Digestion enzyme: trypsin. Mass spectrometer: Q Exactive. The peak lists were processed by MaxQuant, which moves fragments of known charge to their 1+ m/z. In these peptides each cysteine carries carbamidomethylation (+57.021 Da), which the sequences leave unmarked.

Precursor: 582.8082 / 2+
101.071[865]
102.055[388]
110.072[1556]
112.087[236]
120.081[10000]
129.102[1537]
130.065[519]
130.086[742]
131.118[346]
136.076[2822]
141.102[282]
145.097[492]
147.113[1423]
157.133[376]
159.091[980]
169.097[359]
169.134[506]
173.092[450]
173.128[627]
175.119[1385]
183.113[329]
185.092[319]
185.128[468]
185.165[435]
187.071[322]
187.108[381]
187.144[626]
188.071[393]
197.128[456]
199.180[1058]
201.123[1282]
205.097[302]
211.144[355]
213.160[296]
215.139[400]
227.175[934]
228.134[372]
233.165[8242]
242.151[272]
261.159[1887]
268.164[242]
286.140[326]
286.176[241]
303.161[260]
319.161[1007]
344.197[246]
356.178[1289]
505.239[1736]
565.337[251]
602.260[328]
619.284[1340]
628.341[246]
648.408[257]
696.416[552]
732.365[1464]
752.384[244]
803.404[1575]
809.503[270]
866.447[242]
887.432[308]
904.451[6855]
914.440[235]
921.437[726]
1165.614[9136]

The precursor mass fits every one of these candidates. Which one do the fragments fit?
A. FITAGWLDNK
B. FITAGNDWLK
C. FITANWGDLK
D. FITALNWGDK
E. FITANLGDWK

Answer: D, FITALNWGDK. Looking at matched b and y ions, we get 5 for A, 5 for B, 5 for C, 8 for D and 6 for E.

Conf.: 99%
Peak annotations: y1 147.11, y3 319.16, y4 505.24, y5 619.28, y6 732.37, y7 803.40, y8 904.45, b2 261.16, y1-H2O 129.10, y1-NH3 130.09, y5-NH3 602.26, y8-NH3 887.43, b3-H2O 344.20, a2 233.17, TA-CO internal 145.10, AL-CO internal 157.13, TA internal 173.09, AL internal 185.13, IT-CO internal 187.14, IT-H2O internal 197.13, IT internal 215.14, LN internal 228.13, ITA-H2O internal 268.16, ITA internal 286.18, immonium F 120.08, immonium W 159.09